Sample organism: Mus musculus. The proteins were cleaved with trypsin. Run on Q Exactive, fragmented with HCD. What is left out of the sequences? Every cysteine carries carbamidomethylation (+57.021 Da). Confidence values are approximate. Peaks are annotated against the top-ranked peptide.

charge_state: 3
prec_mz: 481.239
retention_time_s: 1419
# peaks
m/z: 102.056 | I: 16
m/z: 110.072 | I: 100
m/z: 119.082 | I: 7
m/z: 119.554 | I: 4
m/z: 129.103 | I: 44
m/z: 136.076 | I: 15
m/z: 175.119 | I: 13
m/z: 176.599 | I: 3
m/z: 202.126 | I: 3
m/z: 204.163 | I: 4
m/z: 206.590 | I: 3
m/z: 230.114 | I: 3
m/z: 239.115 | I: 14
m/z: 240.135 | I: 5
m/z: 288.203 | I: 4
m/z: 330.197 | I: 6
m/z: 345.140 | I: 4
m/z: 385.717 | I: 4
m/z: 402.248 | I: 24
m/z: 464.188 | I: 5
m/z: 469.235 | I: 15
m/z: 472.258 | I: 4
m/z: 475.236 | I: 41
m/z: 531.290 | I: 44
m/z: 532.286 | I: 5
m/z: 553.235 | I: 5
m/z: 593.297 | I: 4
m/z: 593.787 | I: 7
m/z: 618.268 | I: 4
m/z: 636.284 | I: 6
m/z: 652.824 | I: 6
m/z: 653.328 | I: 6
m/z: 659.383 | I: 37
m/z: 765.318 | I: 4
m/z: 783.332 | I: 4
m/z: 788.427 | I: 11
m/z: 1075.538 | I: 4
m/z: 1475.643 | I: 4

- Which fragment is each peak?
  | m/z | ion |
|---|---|
| 175.12 | y1 +R |
| 288.20 | y2 +L |
| 402.25 | y3 +N |
| 531.29 | y4 +E |
| 659.38 | y5 +K |
| 330.20 | y5^2 |
| 788.43 | y6 +E |
| 1075.54 | y9 +DAT |
| 652.82 | y11^2 +TQ |
| 239.12 | b2 +HT |
| 553.24 | b5 +QDA |
| 783.33 | b7 +TE |
| 385.72 | y6-H2O^2 |
| 593.30 | y10-H2O^2 |
| 593.79 | y10-NH3^2 |
| 464.19 | b4-H2O |
| 636.28 | b6-H2O |
| 765.32 | b7-H2O |
| 475.24 | parent-H2O^3 |
| 230.11 | internal TQ |
| 345.14 | internal TQD |
| 102.06 | E immonium |
| 110.07 | H immonium |
| 653.33 | y11^2 isotope |

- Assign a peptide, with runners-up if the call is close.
  HTQDATEKENLR (fairly confident, 90%)

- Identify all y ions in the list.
  y1, y2, y3, y4, y5, y6, y9 and y11.